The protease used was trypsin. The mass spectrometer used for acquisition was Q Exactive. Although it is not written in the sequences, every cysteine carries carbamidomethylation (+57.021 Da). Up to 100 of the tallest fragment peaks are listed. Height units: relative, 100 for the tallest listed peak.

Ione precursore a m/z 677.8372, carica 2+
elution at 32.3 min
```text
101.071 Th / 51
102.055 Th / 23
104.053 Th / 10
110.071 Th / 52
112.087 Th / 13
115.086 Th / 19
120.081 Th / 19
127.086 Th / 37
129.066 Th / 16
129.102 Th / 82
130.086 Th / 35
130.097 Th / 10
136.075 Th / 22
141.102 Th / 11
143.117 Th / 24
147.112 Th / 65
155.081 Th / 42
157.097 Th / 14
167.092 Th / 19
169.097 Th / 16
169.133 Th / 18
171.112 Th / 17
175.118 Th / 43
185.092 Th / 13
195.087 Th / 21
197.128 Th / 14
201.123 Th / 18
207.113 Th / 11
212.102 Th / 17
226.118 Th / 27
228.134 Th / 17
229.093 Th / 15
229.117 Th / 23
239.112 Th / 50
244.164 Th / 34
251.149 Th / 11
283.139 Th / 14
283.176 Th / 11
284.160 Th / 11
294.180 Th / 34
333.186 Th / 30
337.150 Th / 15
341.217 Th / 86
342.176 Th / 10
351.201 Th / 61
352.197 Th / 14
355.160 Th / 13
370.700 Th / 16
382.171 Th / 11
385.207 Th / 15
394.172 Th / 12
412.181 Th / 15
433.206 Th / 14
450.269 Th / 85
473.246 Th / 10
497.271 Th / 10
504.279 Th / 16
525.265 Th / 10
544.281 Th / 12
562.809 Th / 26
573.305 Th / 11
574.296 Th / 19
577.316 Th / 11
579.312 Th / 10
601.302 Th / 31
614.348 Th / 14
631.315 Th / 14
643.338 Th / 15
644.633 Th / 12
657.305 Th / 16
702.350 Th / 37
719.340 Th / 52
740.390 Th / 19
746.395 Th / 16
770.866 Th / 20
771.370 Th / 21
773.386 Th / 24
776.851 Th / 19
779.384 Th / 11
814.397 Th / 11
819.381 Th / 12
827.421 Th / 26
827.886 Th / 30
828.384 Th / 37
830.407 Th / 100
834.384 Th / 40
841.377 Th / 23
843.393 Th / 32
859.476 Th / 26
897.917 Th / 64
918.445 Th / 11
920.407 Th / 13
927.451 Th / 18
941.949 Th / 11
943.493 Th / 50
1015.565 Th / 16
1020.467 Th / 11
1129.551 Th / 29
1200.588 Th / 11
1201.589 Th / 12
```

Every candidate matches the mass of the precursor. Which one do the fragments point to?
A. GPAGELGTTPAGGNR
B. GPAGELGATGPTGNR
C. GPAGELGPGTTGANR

Pick B, GPAGELGATGPTGNR. The b and y ion matches total 11 for A, 14 for B and 11 for C.

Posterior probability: 99%
Ions assigned: 175.118 = y1 | 544.281 = y5 | 601.302 = y6 | 702.350 = y7 | 773.386 = y8 | 830.407 = y9 | 943.493 = y10 | 1129.551 = y12 | 1200.588 = y13 | 155.081 = b2 | 226.118 = b3 | 283.139 = b4 | 412.181 = b5 | 525.265 = b6 | 394.172 = b5-H2O | 127.086 = a2 | 497.271 = a6 | 355.160 = int PAGE | 102.055 = immonium E | 112.087 = immonium R-NH3 | 1201.589 = y13 M+1